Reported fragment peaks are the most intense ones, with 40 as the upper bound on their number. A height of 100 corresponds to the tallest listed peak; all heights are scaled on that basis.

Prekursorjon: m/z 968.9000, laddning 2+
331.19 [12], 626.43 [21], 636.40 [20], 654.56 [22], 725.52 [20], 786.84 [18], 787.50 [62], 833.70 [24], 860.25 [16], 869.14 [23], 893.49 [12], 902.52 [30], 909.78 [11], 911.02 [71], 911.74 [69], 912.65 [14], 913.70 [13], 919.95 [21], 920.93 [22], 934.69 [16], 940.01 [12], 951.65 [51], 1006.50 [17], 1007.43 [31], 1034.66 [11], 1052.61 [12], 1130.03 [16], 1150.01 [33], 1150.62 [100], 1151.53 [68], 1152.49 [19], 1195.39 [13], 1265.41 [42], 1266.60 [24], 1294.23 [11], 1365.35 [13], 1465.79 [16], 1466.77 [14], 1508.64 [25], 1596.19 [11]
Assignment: TVAAETVN[+0.9840]GSS[+79.9663]NVNT[+79.9663]PSK 0.55; or TVAAETVN[+0.9840]GS[+79.9663]SNVNT[+79.9663]PSK 0.25; or TVAAETVN[+0.9840]GSS[+79.9663]NVNTPS[+79.9663]K 0.10
The site of the modification is ambiguous.
Observed mass: 1935.785 Da
Peak labels, taking the likeliest candidate: 331.19 y3, 626.43 y5, 654.56 b7-H2O, 725.52 y6, 787.50 b8, 833.70 y15^2, 869.14 y16^2, 919.95 precursor-H3PO4^2, 1006.50 y8, 1052.61 y10-H3PO4, 1150.62 y10, 1151.53 y10 isotope, 1265.41 y11, 1465.79 y13, 1466.77 y13 isotope, 1508.64 b15-H3PO4

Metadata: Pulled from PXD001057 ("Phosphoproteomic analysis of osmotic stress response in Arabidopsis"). Source organism: Arabidopsis thaliana. Conditions of this sample: strain: Columbia-0; genotype: wild type; time: 10 d growth, 5 min treatment; medium: modified Murashige and Skoog liquid medium with 1% sucrose; extract: soluble fraction, phosphopeptides enriched by TiO2; fraction: SCX fraction 3. Measured on LTQ Orbitrap. Low-resolution MS/MS; allow 0.5 m/z on fragment masses.